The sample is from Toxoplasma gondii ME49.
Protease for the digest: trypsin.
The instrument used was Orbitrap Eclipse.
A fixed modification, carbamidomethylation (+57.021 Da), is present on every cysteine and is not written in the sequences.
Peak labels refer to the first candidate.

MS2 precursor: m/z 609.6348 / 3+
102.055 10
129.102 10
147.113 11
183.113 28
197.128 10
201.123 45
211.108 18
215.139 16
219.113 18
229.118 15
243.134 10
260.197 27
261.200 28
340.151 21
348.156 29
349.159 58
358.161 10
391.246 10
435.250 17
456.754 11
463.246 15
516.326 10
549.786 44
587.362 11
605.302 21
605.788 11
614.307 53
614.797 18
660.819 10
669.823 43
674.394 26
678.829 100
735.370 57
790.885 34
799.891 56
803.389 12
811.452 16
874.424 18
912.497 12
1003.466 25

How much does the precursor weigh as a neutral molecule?
1825.883 Da, i.e. (m/z − 1.00728) × 3.

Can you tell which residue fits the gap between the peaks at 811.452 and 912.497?
Taking the difference yields 101.045, in agreement with threonine (T), residue mass 101.048.

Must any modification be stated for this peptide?
No, none.

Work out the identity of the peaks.
147.113,y1+
516.326,y5+
587.362,y6+
674.394,y7+
811.452,y8+
912.497,y9+
456.754,y9++
549.786,y11++
614.307,y12++
678.829,y13++
735.370,y14++
799.891,y15++
229.118,b2+
358.161,b3+
129.102,y1-H2O+
605.302,y12-H2O++
605.788,y12-NH3++
669.823,y13-H2O++
790.885,y15-H2O++
211.108,b2-H2O+
340.151,b3-H2O+
102.055,a1+
201.123,a2+
215.139,internal-EI-CO
243.134,internal-EI

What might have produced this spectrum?
1) EVEIEEGETHSAGGVRK	firm, 99%

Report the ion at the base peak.
m/z 678.829 is y13++: the last 13 residues (EEGETHSAGGVRK), charge 2+.

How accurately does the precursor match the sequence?
The theoretical value, m/z 609.6341, yields a relative error of +1.1 ppm.

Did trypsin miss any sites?
Missed cleavages: 1; C-terminal to R16.